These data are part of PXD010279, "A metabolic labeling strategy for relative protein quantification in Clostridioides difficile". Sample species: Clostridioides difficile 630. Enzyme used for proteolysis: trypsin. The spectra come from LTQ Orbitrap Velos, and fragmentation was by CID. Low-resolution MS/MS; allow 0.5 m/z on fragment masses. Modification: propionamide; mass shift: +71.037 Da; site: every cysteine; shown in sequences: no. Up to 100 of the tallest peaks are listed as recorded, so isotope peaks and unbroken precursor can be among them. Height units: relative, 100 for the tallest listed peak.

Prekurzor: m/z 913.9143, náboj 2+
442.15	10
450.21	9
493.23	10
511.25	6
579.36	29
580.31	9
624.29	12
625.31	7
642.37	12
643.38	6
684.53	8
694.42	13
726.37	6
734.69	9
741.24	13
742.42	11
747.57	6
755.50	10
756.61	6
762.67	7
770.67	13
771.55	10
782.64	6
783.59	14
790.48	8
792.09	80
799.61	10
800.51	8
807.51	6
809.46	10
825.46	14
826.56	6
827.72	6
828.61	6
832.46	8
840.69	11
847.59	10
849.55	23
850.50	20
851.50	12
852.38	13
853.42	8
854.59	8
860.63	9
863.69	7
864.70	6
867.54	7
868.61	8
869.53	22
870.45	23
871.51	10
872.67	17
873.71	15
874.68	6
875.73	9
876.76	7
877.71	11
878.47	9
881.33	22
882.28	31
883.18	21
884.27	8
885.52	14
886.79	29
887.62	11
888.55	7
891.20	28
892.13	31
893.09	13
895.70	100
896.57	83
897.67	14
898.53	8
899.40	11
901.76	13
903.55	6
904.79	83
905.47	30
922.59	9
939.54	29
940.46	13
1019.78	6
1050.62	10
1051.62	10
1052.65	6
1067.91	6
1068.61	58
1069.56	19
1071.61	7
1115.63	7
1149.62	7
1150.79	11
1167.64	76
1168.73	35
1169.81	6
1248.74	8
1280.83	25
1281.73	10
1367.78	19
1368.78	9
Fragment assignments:
y(4): 579.36
y(4) M+1: 580.31
b(6)-H2O: 642.37
y(11)²⁺: 684.53
y(5): 694.42
y(13)²⁺: 792.09
y(6)-H2O: 807.51
y(6): 825.46
y(6) M+1: 826.56
y(14)²⁺: 849.55
b(8)-H2O: 870.45
precursor-H2O²⁺: 904.79
y(7): 939.54
y(7) M+1: 940.46
y(8): 1068.61
y(8) M+1: 1069.56
b(10)-H2O: 1115.63
y(9)-H2O: 1149.62
y(9): 1167.64
y(9) M+1: 1168.73
b(11): 1248.74
y(10): 1280.83
y(10) M+1: 1281.73
y(11): 1367.78
y(11) M+1: 1368.78
Peptide candidates:
  EDNTSIVENMDEFRK (99%)
Mods: none
Elemental formula: C75H119N21O30S
Calculated monoisotopic mass: 1825.8152 Da
Error: -0.7 ppm
Bond coverage: 10 of 14
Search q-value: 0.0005
Protein's organism: Clostridioides difficile